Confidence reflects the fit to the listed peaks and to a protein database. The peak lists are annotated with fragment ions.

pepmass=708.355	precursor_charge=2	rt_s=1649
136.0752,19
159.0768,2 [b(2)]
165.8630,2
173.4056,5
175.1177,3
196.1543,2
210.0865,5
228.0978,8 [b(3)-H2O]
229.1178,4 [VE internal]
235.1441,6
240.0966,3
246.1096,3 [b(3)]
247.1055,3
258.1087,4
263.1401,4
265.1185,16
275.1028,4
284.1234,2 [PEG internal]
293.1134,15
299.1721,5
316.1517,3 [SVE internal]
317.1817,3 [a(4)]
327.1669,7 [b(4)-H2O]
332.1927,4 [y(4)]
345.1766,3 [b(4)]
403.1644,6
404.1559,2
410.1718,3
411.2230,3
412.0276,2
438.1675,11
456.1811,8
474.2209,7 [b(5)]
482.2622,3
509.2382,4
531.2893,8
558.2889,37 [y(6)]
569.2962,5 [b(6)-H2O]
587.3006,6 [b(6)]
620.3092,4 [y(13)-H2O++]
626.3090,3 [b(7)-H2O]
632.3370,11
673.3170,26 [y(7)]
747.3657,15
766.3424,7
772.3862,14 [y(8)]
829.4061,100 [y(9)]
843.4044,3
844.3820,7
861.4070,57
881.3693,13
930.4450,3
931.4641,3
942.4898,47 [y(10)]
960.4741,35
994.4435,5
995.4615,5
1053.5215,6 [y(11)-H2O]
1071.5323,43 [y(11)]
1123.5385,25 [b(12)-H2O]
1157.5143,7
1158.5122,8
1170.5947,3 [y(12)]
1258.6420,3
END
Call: ASSVELGVDPEGGAK
Estimated confidence: confident, 99%
Competing matches: none close
Elemental formula: C59H98N16O24
Calculated monoisotopic mass: 1414.6940 Da
Intensity explained: 53%
Cleavages seen: 9 of 14
Protein: DNA topoisomerase 1 (topA, A0A0D8FUM1)
Position in protein: 797-811
Observed mass: 1414.695 Da
Order not fixed by the main ion series: A1-S2, P10-E11, G12-K15

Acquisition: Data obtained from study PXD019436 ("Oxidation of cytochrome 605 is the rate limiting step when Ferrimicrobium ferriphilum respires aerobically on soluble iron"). Sample origin: Ferrimicrobium acidiphilum DSM 19497. Experimental condition: strain: DSM 19497; material: cells. For digestion, trypsin was used. Instrument and fragmentation method: Orbitrap Fusion, HCD.